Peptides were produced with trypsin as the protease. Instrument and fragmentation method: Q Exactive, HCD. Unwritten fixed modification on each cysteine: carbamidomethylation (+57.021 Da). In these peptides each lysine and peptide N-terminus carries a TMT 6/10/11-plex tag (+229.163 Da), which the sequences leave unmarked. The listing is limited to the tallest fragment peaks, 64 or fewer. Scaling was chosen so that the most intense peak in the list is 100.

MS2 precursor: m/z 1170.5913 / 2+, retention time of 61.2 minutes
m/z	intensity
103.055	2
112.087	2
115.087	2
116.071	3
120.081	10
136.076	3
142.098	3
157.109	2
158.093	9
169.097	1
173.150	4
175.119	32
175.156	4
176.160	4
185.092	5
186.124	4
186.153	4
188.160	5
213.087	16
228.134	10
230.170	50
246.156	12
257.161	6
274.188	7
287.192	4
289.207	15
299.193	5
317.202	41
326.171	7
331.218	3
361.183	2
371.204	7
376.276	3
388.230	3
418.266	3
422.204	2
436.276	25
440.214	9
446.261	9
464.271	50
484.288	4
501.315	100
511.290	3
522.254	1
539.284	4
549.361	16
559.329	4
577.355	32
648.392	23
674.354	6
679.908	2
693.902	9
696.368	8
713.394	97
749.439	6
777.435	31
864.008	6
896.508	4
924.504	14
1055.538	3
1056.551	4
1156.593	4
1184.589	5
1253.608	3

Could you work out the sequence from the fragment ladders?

The precursor has m/z 1170.5913 and charge 2+, which gives a neutral mass of 2339.168 Da.

y ions: C-terminus first, starting mass water plus a proton (19.018):
y1 175.119: +156.101 = R
y2 274.188: +99.069 = V
y3 388.230: +114.042 = N
y4 501.315: +113.085 = L/I
y6 713.394: +212.079 = a gap, perhaps D + P
y ion 1156.593: +443.199 = an open gap
Remaining mass between the last y ion and MH+: 1183.58 = an open gap

From the N-terminus, the b series, with one proton (1.007) as its origin:
b1 317.202: +316.195 = S with the terminal +229.16
b2 464.271: +147.069 = F
b3 577.355: +113.084 = L/I
b4 648.392: +71.037 = A
b5 777.435: +129.043 = E
b6 924.504: +147.069 = F
b7 1055.538: +131.034 = M
b8 1184.589: +129.051 = E

Putting the steps together: SFLAEFME(443.199 Da)(212.079 Da)LNVR. This is not a full sequence. L is written for L/I.

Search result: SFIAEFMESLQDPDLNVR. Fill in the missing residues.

SLQD accounts for the 443.199 gap (calc. 443.202).
PD accounts for the 212.079 gap (calc. 212.080).
Calculated mass 2339.167 Da; observed 2339.168 Da.

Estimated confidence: confident
Fragment matches:
| m/z | ion |
|---|---|
| 112.087 | immonium R-NH3 |
| 120.081 | immonium F |
| 157.109 | y1-H2O |
| 158.093 | y1-NH3 |
| 175.119 | y1 |
| 185.092 | internal DP-CO |
| 213.087 | internal DP |
| 228.134 | internal LN |
| 230.170 | intact tag |
| 257.161 | y2-NH3 |
| 274.188 | y2 |
| 289.207 | a1 |
| 317.202 | b1 |
| 326.171 | internal PDL |
| 371.204 | y3-NH3 |
| 388.230 | y3 |
| 436.276 | a2 |
| 440.214 | internal PDLN |
| 446.261 | b2-H2O |
| 464.271 | b2 |
| 484.288 | y4-NH3 |
| 501.315 | y4 |
| 539.284 | internal PDLNV |
| 549.361 | a3 |
| 577.355 | b3 |
| 648.392 | b4 |
| 696.368 | y6-NH3 |
| 713.394 | y6 |
| 749.439 | a5 |
| 777.435 | b5 |
| 896.508 | a6 |
| 924.504 | b6 |
| 1055.538 | b7 |
| 1156.593 | y10 |
| 1184.589 | b8 |
| 1253.608 | b9-H2O |